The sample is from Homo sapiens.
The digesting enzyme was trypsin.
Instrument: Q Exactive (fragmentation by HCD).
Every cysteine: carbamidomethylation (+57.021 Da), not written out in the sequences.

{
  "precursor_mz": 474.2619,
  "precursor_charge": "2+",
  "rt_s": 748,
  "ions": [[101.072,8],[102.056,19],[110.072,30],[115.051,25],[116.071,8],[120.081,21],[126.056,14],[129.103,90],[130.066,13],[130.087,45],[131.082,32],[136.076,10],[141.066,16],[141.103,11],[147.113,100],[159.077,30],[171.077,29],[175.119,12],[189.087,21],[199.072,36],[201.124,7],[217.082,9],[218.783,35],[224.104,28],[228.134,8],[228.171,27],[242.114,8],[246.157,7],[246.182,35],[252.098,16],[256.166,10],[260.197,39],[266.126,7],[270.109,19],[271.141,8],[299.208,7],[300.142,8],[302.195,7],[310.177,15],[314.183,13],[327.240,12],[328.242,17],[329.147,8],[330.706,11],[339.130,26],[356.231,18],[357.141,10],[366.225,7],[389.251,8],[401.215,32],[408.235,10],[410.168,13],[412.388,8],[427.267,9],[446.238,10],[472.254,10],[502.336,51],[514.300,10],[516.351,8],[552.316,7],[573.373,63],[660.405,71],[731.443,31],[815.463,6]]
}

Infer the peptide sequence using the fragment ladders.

Neutral mass 946.509 Da (precursor m/z 474.2619, 2+).

y-ion ladder, read starting at the C-terminus, from H2O plus a proton (19.018):
y1 147.113: +128.095 = K
y2 260.197: +113.084 = L/I
y ion 502.336: +242.139 = a gap that could be E + L/I, or K + N
y ion 573.373: +71.037 = A
y ion 660.405: +87.032 = S
y ion 731.443: +71.038 = A
Intact peptide (MH+) less the final y ion: 216.07 = a gap that could be D + T, or E + S

Putting the steps together: {216.07}ASA{242.139}LK. This is not a full sequence. L is written for L/I.

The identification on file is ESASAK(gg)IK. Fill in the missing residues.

216.07: ES, 216.075 by calculation
242.139: K(gg), 242.138 by calculation
Calculated mass 946.508 Da; observed 946.509 Da.

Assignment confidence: 0.99
Assignments:
| m/z | ion |
|---|---|
| 147.11 | y1 |
| 260.20 | y2 |
| 502.34 | y3 |
| 573.37 | y4 |
| 660.41 | y5 |
| 330.71 | y5++ |
| 731.44 | y6 |
| 366.23 | y6++ |
| 217.08 | b2 |
| 129.10 | y1-H2O |
| 130.09 | y1-NH3 |
| 199.07 | b2-H2O |
| 270.11 | b3-H2O |
| 357.14 | b4-H2O |
| 102.06 | a1 |
| 189.09 | a2 |
| 131.08 | SA-CO internal |
| 141.07 | SA-H2O internal |
| 159.08 | SA internal |
| 314.18 | AK(gg) internal |
| 356.23 | K(gg)I internal |
| 401.22 | SAK(gg) internal |
| 427.27 | AK(gg)I internal |
| 472.25 | ASAK(gg) internal |
| 514.30 | SAK(gg)I internal |